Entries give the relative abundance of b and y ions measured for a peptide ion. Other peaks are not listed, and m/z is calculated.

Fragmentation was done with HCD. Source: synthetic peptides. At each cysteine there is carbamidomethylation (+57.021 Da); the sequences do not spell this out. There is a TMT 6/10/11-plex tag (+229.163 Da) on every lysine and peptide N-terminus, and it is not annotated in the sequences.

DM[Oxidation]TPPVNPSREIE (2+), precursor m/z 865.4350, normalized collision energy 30
148.060/40 (y1)
261.145/40 (y2)
345.197/680 (b1)
492.233/180 (b2)
546.288/50 (y4)
569.299/140 (y10++)
593.280/380 (b3)
670.845/150 (b10++)
730.373/270 (y6)
735.366/250 (b11++)
791.908/360 (b12++)
844.416/160 (y7)
886.454/150 (b6)
1000.497/260 (b7)
1040.537/130 (y9)
1137.590/1000 (y10)
1184.582/30 (b9)
1238.638/170 (y11)
1385.673/80 (y12)

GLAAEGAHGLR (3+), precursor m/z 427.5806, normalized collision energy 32
175.119/469 (y1)
241.645/979 (y4++)
277.164/82 (y5++)
287.192/163 (b1)
288.203/102 (y2)
305.675/388 (y6++)
345.224/816 (y3)
370.196/82 (y7++)
400.276/490 (b2)
468.759/82 (b8++)
471.313/898 (b3)
482.283/673 (y4)
542.350/1000 (b4)
553.320/163 (y5)
610.342/531 (y6)
671.393/204 (b5)
728.414/449 (b6)
739.385/143 (y7)
799.451/265 (b7)

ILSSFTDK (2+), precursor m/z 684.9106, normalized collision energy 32
343.254/760 (b1)
376.276/1000 (y1)
456.338/410 (b2)
491.303/110 (y2)
543.370/220 (b3)
592.350/190 (y3)
630.402/150 (b4)
739.419/150 (y4)
777.471/120 (b5)
826.451/240 (y5)
878.518/90 (b6)
913.483/500 (y6)
993.545/580 (b7)
1026.567/660 (y7)

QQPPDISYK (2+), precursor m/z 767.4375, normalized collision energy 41
358.229/1000 (b1)
376.276/350 (y1)
476.271/10 (y6++)
486.287/710 (b2)
524.797/140 (y7++)
539.339/190 (y2)
583.340/50 (b3)
626.371/340 (y3)
739.455/400 (y4)
795.420/220 (b5)
854.482/90 (y5)
908.504/20 (b6)
951.535/300 (y6)
1048.588/620 (y7)
1176.646/20 (y8)

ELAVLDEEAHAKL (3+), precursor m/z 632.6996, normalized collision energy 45
349.232/140 (y4++)
359.213/390 (b1)
384.750/10 (y5++)
472.297/430 (b2)
489.360/400 (y2)
543.334/1000 (b3)
560.397/620 (y3)
642.402/690 (b4)
697.456/120 (y4)
755.486/140 (b5)
768.493/60 (y5)
870.513/360 (b6)
897.536/10 (y6)
999.556/90 (b7)
1128.599/80 (b8)
1141.605/10 (y8)
1199.636/20 (b9)

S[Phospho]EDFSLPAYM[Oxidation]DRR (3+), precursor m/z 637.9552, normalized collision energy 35
166.114/1000 (y2++)
175.119/300 (y1)
223.627/30 (y3++)
331.220/220 (y2)
378.677/10 (y5++)
397.169/70 (b1)
446.247/50 (y3)
462.721/100 (y7++)
519.263/10 (y8++)
526.211/10 (b2)
636.314/90 (y10++)
641.238/220 (b3)
875.339/50 (b5)
924.436/30 (y7)
988.423/10 (b6)

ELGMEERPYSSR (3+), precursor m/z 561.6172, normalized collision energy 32
175.119/190 (y1)
262.151/20 (y2)
305.153/90 (y5++)
349.183/40 (y3)
359.213/90 (b1)
383.204/200 (y6++)
447.725/1000 (y7++)
472.297/50 (b2)
512.246/40 (y4)
529.318/190 (b3)
537.776/250 (b7++)
577.767/10 (y9++)
606.277/50 (y10++)
609.299/440 (y5)
660.359/200 (b4)
662.819/180 (y11++)
667.834/60 (b9++)
711.350/100 (b10++)
754.866/200 (b11++)
789.401/480 (b5)
918.444/90 (b6)

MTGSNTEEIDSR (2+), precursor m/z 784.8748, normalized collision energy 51
175.119/380 (y1)
262.151/1000 (y2)
361.211/220 (b1)
377.178/30 (y3)
462.258/90 (b2)
490.262/20 (y4)
519.280/120 (b3)
606.312/120 (b4)
619.305/20 (y5)
720.355/140 (b5)
821.402/40 (b6)
950.445/20 (b7)

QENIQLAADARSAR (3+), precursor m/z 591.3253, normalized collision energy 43
175.119/270 (y1)
245.148/30 (y4++)
246.156/60 (y2)
280.667/1000 (y5++)
333.188/180 (y3)
338.180/20 (y6++)
358.229/260 (b1)
373.699/20 (y7++)
409.217/30 (y8++)
465.759/20 (y9++)
487.271/250 (b2)
529.789/20 (y10++)
560.326/90 (y5)
586.331/20 (y11++)
601.314/550 (b3)
643.352/20 (y12++)
707.873/20 (y13++)
714.398/140 (b4)
746.390/10 (y7)
799.428/20 (b13++)
817.427/20 (y8)
842.457/100 (b5)
930.512/10 (y9)
955.541/10 (b6)